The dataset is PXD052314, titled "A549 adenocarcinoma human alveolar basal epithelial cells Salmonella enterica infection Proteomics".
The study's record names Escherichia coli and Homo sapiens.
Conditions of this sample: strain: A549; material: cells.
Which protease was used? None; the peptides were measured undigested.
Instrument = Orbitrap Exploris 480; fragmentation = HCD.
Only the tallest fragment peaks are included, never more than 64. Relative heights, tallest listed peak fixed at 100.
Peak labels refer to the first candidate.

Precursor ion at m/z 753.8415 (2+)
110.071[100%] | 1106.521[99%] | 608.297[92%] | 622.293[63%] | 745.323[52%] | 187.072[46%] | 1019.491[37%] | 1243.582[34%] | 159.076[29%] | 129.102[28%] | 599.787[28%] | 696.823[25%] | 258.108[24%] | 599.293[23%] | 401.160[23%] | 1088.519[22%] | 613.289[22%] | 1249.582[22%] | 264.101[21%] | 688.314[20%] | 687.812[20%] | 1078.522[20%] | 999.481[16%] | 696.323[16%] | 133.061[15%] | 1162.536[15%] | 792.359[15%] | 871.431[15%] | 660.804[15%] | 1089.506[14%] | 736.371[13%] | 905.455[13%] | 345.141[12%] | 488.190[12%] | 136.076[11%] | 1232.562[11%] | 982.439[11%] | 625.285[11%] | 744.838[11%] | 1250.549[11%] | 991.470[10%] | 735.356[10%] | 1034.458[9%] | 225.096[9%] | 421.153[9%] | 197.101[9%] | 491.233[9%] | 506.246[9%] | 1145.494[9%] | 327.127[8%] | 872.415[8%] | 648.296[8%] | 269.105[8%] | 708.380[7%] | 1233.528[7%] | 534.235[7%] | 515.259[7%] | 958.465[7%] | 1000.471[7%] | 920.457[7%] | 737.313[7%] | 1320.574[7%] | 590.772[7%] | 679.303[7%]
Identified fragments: 133.061 -> y1, 264.101 -> y2, 401.160 -> y3, 488.190 -> y4, 871.431 -> y7, 999.481 -> y8, 1162.536 -> y9, 1249.582 -> y10, 625.285 -> y10²⁺, 660.804 -> y11²⁺, 696.323 -> y12²⁺, 187.072 -> b2, 258.108 -> b3, 345.141 -> b4, 792.359 -> b7, 905.455 -> b8, 1019.491 -> b9, 1106.521 -> b10, 1243.582 -> b11, 622.293 -> b11²⁺, 687.812 -> b12²⁺, 982.439 -> y8-NH3, 491.233 -> y8-H2O²⁺, 1232.562 -> y10-NH3, 327.127 -> b4-H2O, 1088.519 -> b10-H2O, 1089.506 -> b10-NH3, 613.289 -> b11-H2O²⁺, 679.303 -> b12-NH3²⁺, 159.076 -> a2, 1078.522 -> a10, 744.838 -> precursor-H2O²⁺, 745.323 -> precursor-NH3²⁺, 197.101 -> int SH-CO, 225.096 -> int SH, 269.105 -> int HM, 110.071 -> imm H, 136.076 -> imm Y, 688.314 -> b12²⁺ 13C, 696.823 -> y12²⁺ 13C
Shortlist:
1. DAASYQRLNSHMN, probability 0.99
Formula: C61H95N21O22S; Theoretical neutral mass: 1505.6681 Da; Bond coverage: 12 of 12; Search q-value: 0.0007; Species: Homo sapiens; Neutral mass: 1505.668 Da; Residues whose order the peaks leave open: none